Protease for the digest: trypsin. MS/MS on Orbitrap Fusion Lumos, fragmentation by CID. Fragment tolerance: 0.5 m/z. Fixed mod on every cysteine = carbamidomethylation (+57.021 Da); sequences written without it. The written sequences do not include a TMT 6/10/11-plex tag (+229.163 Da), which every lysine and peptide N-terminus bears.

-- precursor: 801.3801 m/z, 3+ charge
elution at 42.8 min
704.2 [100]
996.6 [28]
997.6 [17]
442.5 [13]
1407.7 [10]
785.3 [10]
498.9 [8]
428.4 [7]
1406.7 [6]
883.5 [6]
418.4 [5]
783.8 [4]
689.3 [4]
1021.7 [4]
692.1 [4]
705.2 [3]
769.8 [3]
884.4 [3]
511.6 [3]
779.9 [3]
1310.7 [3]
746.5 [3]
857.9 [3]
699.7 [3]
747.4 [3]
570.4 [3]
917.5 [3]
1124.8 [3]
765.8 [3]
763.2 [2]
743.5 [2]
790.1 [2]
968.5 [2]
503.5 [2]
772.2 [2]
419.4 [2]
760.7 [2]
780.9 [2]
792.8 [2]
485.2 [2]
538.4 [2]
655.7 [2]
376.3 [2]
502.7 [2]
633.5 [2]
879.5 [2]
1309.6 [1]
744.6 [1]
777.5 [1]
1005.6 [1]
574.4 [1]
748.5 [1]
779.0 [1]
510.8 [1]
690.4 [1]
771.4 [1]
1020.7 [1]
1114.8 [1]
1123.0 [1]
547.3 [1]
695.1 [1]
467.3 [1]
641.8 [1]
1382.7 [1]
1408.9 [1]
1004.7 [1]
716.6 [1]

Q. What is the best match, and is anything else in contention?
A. SQEDGHIPPGYISQEACER
ID confidence: 99%
Runners-up: none

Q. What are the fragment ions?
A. y12^2 704.2; b7 996.6; b7 M+1 997.6; b6^2 442.5; b7^2 498.9; b2-NH3 428.4; y12 1406.7; b6 883.5; b4 689.3; b6 M+1 884.4; b5 746.5; y13^2 760.7; b4 M+1 690.4

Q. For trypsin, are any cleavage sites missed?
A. Zero missed sites.